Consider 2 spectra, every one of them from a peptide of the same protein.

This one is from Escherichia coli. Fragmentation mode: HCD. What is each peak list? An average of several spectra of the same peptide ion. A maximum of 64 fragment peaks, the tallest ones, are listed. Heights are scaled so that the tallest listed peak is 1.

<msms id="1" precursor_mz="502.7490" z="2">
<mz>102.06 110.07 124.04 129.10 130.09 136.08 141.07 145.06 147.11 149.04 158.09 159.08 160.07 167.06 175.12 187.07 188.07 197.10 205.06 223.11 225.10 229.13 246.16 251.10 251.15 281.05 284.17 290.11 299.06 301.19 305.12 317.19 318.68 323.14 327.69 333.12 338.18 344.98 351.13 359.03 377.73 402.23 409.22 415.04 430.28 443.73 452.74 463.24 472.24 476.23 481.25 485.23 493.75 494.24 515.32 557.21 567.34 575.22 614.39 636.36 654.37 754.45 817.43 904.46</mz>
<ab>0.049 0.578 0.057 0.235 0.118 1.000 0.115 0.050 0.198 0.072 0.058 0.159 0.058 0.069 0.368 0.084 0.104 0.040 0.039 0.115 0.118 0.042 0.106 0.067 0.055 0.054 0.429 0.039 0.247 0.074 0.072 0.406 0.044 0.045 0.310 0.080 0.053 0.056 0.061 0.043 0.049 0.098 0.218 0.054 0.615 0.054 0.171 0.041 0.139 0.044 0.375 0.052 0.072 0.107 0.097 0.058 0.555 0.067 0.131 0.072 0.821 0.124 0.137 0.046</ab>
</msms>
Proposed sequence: (carb)-GSYSHLAAR
Confidence: 99%
Annotated peaks:
110.07	H immonium
136.08	Y immonium
158.09	y1-NH3
160.07	a2
175.12	y1
188.07	b2
197.10	int(SH-CO)
223.11	int(SY-CO)
225.10	int(SH)
229.13	y2-NH3
246.16	y2
251.10	int(SY)
251.15	int(HL)
284.17	y5^2
317.19	y3
318.68	y6-H2O^2
323.14	a3
327.69	y6^2
333.12	b3-H2O
338.18	int(SHL)
351.13	b3
409.22	y7^2
430.28	y4
443.73	y8-H2O^2
452.74	y8^2
494.24	prec-NH3^2
557.21	b5-H2O
567.34	y5
575.22	b5
636.36	y6-H2O
654.37	y6
817.43	y7
904.46	y8

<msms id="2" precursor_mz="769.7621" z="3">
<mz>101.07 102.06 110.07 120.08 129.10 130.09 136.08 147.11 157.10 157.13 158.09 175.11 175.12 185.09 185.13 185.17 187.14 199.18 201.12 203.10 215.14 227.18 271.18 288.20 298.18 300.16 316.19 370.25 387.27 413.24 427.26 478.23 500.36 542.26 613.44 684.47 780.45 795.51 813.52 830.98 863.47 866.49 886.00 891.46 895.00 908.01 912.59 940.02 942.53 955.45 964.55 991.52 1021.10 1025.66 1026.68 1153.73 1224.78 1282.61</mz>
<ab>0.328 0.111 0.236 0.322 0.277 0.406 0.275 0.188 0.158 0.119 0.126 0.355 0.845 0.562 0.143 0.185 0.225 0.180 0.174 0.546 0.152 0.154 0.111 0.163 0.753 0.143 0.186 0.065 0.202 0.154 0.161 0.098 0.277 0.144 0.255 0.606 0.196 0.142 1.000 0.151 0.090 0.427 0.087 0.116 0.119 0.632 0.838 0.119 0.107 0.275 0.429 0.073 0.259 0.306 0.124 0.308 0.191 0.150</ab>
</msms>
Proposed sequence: TTLLM(ox)ATGQQAGALVEALLVLR with a sodium ion in place of a proton (+21.982 Da); the site is not settled
Confidence: 99%
Annotated peaks:
101.07	Q immonium
158.09	y1-NH3
175.11	a2
175.12	y1
185.09	b2-H2O
203.10	b2
271.18	y2-NH3
288.20	y2
298.18	b3-H2O
316.19	b3
370.25	y3-NH3
387.27	y3
500.36	y4
613.44	y5
684.47	y6
780.45	y15^2
830.98	y16^2
866.49	y17^2
908.01	y18-CH4SO^2
940.02	y18^2

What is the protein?
Bifunctional chorismate mutase/prephenate dehydratase (pheA, P0A9J8).

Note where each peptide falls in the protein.
GSYSHLAAR (113-121), TTLLMATGQQAGALVEALLVLR (298-319).

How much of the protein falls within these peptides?
Coverage: 31 of 386 residues, 8%.